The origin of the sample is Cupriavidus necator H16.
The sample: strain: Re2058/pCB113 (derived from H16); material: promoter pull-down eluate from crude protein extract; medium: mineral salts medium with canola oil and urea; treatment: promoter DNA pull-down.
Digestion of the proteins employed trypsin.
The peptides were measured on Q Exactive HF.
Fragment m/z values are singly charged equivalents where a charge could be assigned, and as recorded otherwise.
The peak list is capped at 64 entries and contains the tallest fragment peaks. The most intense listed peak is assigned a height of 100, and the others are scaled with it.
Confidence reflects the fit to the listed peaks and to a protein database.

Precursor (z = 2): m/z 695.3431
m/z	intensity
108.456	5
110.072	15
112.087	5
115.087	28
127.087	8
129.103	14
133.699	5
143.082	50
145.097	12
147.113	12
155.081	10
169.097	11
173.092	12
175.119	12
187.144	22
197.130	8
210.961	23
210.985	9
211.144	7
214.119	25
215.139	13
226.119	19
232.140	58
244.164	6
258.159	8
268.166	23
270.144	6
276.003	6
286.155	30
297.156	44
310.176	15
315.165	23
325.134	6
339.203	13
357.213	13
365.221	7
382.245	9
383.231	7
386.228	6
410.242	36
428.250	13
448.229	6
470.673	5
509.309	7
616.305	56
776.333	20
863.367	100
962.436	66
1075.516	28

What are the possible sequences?
AAATLVSC[+57.0215]PATDGR, probability 99%

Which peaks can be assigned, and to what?
imm. R-NH3: 112.087
a2: 115.087
b2: 143.082
int AT-CO: 145.097
int AT-H2O: 155.081
int PA: 169.097
int AT: 173.092
y1: 175.119
int TL-CO: 187.144
int TL-H2O: 197.130
b3: 214.119
int TL: 215.139
y2: 232.140
int PAT: 270.144
b4-H2O: 297.156
b4: 315.165
int AATL: 357.213
b5-H2O: 410.242
b5: 428.250
b6-H2O: 509.309
y6: 616.305
y7: 776.333
y8: 863.367
y9: 962.436
y10: 1075.516